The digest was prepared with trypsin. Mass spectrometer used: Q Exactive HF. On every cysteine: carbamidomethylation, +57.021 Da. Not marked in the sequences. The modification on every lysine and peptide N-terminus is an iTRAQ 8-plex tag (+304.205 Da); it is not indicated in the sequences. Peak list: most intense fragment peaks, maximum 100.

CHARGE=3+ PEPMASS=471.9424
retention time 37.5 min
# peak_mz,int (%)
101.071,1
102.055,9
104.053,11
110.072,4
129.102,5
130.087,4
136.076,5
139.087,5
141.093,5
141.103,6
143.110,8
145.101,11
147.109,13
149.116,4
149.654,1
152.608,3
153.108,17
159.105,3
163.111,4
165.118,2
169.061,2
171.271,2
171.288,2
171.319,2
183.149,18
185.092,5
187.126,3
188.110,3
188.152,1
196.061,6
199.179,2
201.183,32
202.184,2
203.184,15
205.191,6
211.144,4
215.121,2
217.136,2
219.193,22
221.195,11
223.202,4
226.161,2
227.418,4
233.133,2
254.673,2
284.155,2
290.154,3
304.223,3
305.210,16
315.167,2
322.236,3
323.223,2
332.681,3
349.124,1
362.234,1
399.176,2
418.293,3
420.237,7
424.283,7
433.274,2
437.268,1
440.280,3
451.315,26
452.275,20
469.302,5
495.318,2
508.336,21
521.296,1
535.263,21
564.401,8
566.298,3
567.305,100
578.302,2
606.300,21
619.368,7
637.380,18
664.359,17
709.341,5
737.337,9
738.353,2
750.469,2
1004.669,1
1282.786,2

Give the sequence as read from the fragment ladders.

The 3+ precursor ion, m/z 471.9424, has neutral mass 1412.805 Da.

y ladder, read from the C-terminal end, beginning with water plus a proton (19.018):
y1 451.315: +432.297 = K(+304.21)
y2 508.336: +57.021 = G
y3 637.380: +129.044 = E
y4 750.469: +113.089 = L/I
Step from the final y ion to the whole peptide (MH+): 663.34 = residues not identified by this step

We read the b series from the N-terminus, starting from a proton (1.007):
b1 452.275: +451.268 = F with the terminal +304.21
b2 567.305: +115.030 = D
b3 664.359: +97.054 = P

Match: FDPIEGK, calculated mass 1412.812 Da. Telling L from I takes more than these masses.

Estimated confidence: 0.99
Peaks accounted for: imm(E) 102.055 | y1(2+) 226.161 | y2(2+) 254.673 | tag ion 305.210 | a1 424.283 | y1 451.315 | b1 452.275 | y2 508.336 | b2 567.305 | y3-H2O 619.368 | y3 637.380 | b3 664.359 | y4 750.469